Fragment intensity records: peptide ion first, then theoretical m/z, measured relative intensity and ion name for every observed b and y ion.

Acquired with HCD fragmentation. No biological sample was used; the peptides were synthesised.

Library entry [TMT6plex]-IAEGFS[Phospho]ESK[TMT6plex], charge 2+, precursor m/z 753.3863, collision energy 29
343.254	100	b1
376.276	56	y1
414.291	53	b2
463.308	51	y2
543.334	62	b3
592.350	44	y3
600.355	20	b4
747.424	21	b5
759.349	6	y4
963.439	12	y6
1163.518	9	y8

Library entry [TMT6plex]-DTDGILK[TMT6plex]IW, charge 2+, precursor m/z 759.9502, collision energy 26
318.181	2	y2
345.197	15	b1
446.245	5	b2
561.272	69	b3
601.363	51	b7^2
618.293	4	b4
657.905	100	b8^2
675.439	12	y3
731.377	15	b5
788.523	12	y4
844.461	9	b6
901.607	2	y5
958.629	46	y6
1073.656	3	y7
1174.703	8	y8

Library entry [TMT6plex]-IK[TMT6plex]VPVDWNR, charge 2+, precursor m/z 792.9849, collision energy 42
175.119	81	y1
289.162	13	y2
343.254	70	b1
475.241	100	y3
555.868	11	b6^2
590.268	6	y4
700.512	37	b2
786.389	11	y6
799.581	7	b3
1110.729	4	b6
1242.716	3	y8

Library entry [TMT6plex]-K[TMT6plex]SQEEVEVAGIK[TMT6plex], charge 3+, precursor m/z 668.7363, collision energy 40
294.218	3	b1^2
337.734	4	b2^2
376.276	42	y1
401.763	10	b3^2
466.284	33	b4^2
489.360	11	y2
530.806	100	b5^2
546.381	43	y3
580.340	39	b6^2
587.428	7	b1
617.418	50	y4
644.861	79	b7^2
674.460	3	b2
694.395	15	b8^2
716.487	19	y5
729.914	6	b9^2
758.425	6	b10^2
845.529	15	y6
931.561	7	b4
944.598	6	y7
1060.604	14	b5
1073.640	3	y8
1159.672	5	b6
1202.683	3	y9
1288.715	9	b7
1330.742	1	y10
1387.783	3	b8
1417.774	1	y11
1458.820	2	b9
1515.842	2	b10

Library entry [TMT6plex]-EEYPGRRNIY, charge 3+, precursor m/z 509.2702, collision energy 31
182.081	18	y1
359.213	13	b1
361.209	2	y5^2
438.246	19	y7^2
481.251	4	b6^2
488.255	100	b2
519.778	91	y8^2
559.301	5	b7^2
565.309	5	y4
584.299	17	y9^2
616.323	2	b8^2
651.319	42	b3
778.432	2	y6

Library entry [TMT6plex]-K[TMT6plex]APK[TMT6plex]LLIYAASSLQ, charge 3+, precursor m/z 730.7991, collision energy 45
147.076	70	y1
260.160	15	y2
294.218	3	b1^2
329.736	4	b2^2
556.892	33	b4^2
587.428	23	b1
613.434	61	b5^2
658.465	14	b2
669.976	100	b6^2
726.518	54	b7^2
808.049	31	b8^2
843.568	13	b9^2
879.086	5	b10^2
1225.860	2	b5
1338.944	2	b6

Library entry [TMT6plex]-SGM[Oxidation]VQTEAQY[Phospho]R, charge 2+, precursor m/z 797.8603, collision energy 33
175.119	61	y1
317.202	51	b1
374.224	24	b2
418.149	19	y2
521.259	25	b3
546.207	14	y3
617.244	100	y4
620.328	31	b4
746.287	15	y5
748.386	47	b5
847.335	38	y6
849.434	13	b6
975.393	9	y7
978.476	45	b7
1049.513	20	b8
1074.462	23	y8
1177.572	15	b9
1278.518	12	y10
1420.602	10	b10

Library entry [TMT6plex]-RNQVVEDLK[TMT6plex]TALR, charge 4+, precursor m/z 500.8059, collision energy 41
175.119	17	y1
193.639	12	b1^2
250.661	14	b2^2
314.690	26	b3^2
364.224	18	b4^2
413.758	14	b5^2
458.284	5	y10^3
460.288	12	y4
465.819	48	y6^2
478.280	17	b6^2
514.312	74	b9^3
523.332	17	y7^2
535.793	100	b7^2
587.853	46	y8^2
592.335	12	b8^2
609.368	9	b12^3
628.373	6	b3
637.388	46	y9^2
686.922	8	y10^2
727.441	5	b4

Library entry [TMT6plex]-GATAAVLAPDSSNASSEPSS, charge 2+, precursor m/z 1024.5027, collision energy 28
193.082	7	y2
290.135	98	y3
419.177	3	y4
459.276	3	b3
530.314	7	b4
593.241	4	y6
601.351	15	b5
664.278	2	y7
700.419	35	b6
813.503	53	b7
884.540	100	b8
1096.620	6	b10
1164.465	14	y12
1183.652	3	b11
1235.502	5	y13
1455.764	3	b14
1542.796	3	b15
1629.828	2	b16
1758.871	10	b17